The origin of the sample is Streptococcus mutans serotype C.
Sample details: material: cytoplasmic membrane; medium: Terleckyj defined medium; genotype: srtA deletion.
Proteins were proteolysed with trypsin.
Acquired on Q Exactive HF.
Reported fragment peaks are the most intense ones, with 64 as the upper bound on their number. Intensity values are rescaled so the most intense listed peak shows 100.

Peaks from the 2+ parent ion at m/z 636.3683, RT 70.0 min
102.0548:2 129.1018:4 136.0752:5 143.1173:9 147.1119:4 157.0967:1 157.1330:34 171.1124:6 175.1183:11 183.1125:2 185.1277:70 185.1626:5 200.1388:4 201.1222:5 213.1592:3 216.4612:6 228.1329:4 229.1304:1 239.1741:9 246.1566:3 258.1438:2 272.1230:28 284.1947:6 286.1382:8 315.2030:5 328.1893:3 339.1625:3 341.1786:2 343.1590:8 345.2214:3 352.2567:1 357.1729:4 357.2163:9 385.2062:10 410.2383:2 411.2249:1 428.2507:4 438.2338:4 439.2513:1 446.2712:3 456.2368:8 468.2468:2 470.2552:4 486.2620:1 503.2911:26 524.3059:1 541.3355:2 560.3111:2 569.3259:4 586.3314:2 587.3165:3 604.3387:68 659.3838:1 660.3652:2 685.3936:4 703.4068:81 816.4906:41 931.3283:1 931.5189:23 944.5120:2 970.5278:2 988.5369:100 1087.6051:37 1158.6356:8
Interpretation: LAVGDIVTGTVAR [99%]
Precursor mass error: -1.9 ppm
Source protein: 30S ribosomal protein S1 (rpsA, A0AAX1K3H4)
Location: 191-203
Taxon: Streptococcus mutans
Fragment assignments:
129.1018	internal-VG-CO
143.1173	internal-AV-CO
157.0967	internal-VG
157.1330	a2
171.1124	internal-AV
175.1183	y1
183.1125	internal-VT-H2O
185.1277	b2
185.1626	internal-IV-CO
201.1222	internal-VT
213.1592	internal-IV
228.1329	internal-AVG
229.1304	y2-NH3
246.1566	y2
258.1438	internal-VTG
272.1230	internal-VGD
284.1947	b3
286.1382	internal-GDI
343.1590	internal-AVGD
345.2214	y3
385.2062	internal-VGDI
438.2338	b5-H2O
446.2712	y4
486.2620	y5-NH3
503.2911	y5
541.3355	a6
569.3259	b6
586.3314	y6-H2O
587.3165	y6-NH3
604.3387	y6
685.3936	y7-H2O
703.4068	y7
816.4906	y8
931.5189	y9
970.5278	y10-H2O
988.5369	y10
1087.6051	y11
1158.6356	y12